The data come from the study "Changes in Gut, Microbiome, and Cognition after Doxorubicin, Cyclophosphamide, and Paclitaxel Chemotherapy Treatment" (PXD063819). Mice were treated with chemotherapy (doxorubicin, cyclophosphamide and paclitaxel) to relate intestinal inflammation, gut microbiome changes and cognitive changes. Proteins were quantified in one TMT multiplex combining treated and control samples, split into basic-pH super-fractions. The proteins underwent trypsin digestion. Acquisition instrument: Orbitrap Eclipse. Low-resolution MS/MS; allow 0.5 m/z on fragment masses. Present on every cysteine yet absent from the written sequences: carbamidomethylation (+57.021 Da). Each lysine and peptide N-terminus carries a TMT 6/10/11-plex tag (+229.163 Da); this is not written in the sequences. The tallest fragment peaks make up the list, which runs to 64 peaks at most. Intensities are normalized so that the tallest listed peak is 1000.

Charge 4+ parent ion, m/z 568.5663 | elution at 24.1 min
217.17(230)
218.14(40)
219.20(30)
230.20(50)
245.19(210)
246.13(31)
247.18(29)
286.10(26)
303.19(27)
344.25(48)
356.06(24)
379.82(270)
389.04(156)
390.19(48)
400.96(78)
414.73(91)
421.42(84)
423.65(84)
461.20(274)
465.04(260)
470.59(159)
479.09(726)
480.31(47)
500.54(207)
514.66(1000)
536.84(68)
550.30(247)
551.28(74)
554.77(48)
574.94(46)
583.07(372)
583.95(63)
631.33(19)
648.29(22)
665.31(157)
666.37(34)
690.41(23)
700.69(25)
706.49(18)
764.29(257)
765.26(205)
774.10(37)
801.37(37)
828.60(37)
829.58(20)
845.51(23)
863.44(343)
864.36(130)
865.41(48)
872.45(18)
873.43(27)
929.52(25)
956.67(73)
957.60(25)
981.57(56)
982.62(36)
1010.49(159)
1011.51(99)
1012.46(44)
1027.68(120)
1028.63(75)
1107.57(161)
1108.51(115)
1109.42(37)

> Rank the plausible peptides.
KLGAQAHPFVVDCSQR
How sure: near certain, 99%

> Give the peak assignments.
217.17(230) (n/a)
218.14(40) (n/a)
219.20(30) (n/a)
230.20(50) (n/a)
245.19(210) (n/a)
246.13(31) (n/a)
247.18(29) (n/a)
286.10(26) (n/a)
303.19(27) (y2)
344.25(48) (n/a)
356.06(24) (n/a)
379.82(270) (n/a)
389.04(156) (n/a)
390.19(48) (n/a)
400.96(78) (n/a)
414.73(91) (b4++)
421.42(84) (b8+++)
423.65(84) (n/a)
461.20(274) (n/a)
465.04(260) (n/a)
470.59(159) (b9+++)
479.09(726) (b5++)
480.31(47) (n/a)
500.54(207) (n/a)
514.66(1000) (b6++)
536.84(68) (n/a)
550.30(247) (y4)
551.28(74) (y4 isotope)
554.77(48) (n/a)
574.94(46) (n/a)
583.07(372) (b7++)
583.95(63) (n/a)
631.33(19) (n/a)
648.29(22) (y5-NH3)
665.31(157) (y5)
666.37(34) (y5 isotope)
690.41(23) (n/a)
700.69(25) (n/a)
706.49(18) (n/a)
764.29(257) (y6)
765.26(205) (n/a)
774.10(37) (n/a)
801.37(37) (n/a)
828.60(37) (b4)
829.58(20) (b4 isotope)
845.51(23) (y7-H2O)
863.44(343) (y7)
864.36(130) (y7 isotope)
865.41(48) (n/a)
872.45(18) (n/a)
873.43(27) (n/a)
929.52(25) (n/a)
956.67(73) (b5)
957.60(25) (b5 isotope)
981.57(56) (n/a)
982.62(36) (n/a)
1010.49(159) (y8)
1011.51(99) (y8 isotope)
1012.46(44) (n/a)
1027.68(120) (b6)
1028.63(75) (b6 isotope)
1107.57(161) (y9)
1108.51(115) (y9 isotope)
1109.42(37) (n/a)

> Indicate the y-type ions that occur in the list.
y2, y4, y5, y6, y7, y8 and y9.

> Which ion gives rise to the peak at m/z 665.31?
The identity of the m/z 665.31 peak is y5: the last 5 residues (DCSQR), charge 1+.

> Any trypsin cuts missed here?
Missed after K1; count 1.